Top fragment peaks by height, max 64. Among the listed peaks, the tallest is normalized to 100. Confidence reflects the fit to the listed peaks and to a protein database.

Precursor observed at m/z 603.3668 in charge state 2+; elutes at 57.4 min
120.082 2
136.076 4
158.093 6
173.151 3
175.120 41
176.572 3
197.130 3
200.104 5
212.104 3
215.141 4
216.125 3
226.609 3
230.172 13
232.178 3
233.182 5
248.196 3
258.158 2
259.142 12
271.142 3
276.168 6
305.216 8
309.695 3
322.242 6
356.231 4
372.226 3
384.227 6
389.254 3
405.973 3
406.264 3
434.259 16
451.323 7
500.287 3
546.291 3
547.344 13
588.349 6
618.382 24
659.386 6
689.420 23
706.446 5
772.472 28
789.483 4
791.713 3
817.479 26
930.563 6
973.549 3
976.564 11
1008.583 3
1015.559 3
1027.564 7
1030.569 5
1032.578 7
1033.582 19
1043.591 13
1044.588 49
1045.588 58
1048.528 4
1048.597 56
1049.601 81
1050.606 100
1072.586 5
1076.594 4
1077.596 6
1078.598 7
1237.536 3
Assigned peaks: 175.120 = y1+ +R | 276.168 = y2+ +T | 389.254 = y3+ +I | 588.349 = y5+ +AQ | 659.386 = y6+ +A | 772.472 = y7+ +L | 434.259 = b1+ +(tmtpro)-E | 547.344 = b2+ +L | 618.382 = b3+ +A | 689.420 = b4+ +A | 817.479 = b5+ +Q | 930.563 = b6+ +I | 158.093 = y1-NH3+ | 258.158 = y2-H2O+ | 259.142 = y2-NH3+ | 372.226 = y3-NH3+ | 500.287 = y4-NH3+ | 406.264 = a1+ | 789.483 = a5+ | 271.142 = AAQ internal | 384.227 = LAAQ internal | 305.216 = tag ion
Peptide: (tmtpro)-ELAAQITR
P(correct): 99%
Elemental formula: C46[13C]7H93N13[15N]2O16
Calculated mass: 1204.7100 Da
Error: +7.5 ppm
Matched intensity: 32%
Bond coverage: 7 of 7
Organism: Mus musculus
Measured neutral mass: 1204.719 Da

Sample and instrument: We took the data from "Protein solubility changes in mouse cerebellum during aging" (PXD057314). The sample material stems from Mus musculus. Protein digestion was performed with trypsin. The instrument in this experiment was Orbitrap Exploris 480; ions were fragmented by HCD.